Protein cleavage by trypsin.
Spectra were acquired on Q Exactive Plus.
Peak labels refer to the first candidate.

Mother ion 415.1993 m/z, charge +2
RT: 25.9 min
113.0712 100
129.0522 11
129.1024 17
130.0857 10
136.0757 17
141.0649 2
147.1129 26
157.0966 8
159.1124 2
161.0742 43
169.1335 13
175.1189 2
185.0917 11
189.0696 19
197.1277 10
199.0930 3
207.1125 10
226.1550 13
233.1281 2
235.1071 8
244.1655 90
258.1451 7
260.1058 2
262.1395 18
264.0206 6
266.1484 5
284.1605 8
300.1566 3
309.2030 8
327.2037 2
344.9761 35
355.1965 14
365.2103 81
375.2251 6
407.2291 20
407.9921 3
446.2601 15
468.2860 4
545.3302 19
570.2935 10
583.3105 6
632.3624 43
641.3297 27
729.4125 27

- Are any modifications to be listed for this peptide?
  Modifications to report: none.

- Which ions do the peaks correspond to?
  147.1129: y1 | 244.1655: y2 | 407.2291: y3 | 570.2935: y4 | 641.3297: y5 | 189.0696: b2 | 260.1058: b3 | 129.1024: y1-H2O | 130.0857: y1-NH3 | 226.1550: y2-H2O | 161.0742: a2 | 136.0757: Imm-Y

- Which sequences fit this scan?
  GMAYYPK
How sure: near certain

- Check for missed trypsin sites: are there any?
  The peptide contains none.

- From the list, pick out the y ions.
  y1, y2, y3, y4 and y5.